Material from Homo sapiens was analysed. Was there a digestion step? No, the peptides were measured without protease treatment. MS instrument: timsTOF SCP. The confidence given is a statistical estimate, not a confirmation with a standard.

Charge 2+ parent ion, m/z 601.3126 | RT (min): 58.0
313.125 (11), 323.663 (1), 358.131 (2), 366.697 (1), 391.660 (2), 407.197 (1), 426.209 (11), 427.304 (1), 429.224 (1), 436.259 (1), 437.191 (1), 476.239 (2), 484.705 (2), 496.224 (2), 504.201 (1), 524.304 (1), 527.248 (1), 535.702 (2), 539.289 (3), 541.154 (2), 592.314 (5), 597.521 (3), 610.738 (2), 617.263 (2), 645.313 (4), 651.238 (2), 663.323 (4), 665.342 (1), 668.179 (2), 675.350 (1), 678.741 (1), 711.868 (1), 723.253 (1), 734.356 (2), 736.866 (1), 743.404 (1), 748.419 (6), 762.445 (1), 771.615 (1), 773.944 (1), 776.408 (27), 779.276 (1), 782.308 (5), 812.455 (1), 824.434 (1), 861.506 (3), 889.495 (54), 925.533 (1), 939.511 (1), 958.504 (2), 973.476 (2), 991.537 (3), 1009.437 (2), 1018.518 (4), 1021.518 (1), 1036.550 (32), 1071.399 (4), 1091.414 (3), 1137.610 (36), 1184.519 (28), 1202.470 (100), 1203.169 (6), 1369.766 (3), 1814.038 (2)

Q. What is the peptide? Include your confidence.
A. RQGSFSLLM(+15.99)F, 99%

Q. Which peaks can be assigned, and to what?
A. y(2) 313.125, y(3) 426.209, y(4) 539.289, b(4) 429.224, b(6) 663.323, b(7) 776.408, b(8) 889.495, b(9) 1036.550, b(6)-H2O 645.313, b(9)-H2O 1018.518, a(7) 748.419, a(8) 861.506, p-H2O^2 592.314

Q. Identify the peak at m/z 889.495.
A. You are looking at b(8) at m/z 889.495, which corresponds to the first 8 residues (RQGSFSLL), charge 1+.

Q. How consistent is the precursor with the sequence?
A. theoretical_mz=601.3053; error=+12.1 ppm.

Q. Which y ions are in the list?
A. y2, y3 and y4.

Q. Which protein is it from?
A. All-trans retinoic acid-induced differentiation factor (ATRAID, Q6UW56), residues 194 to 203.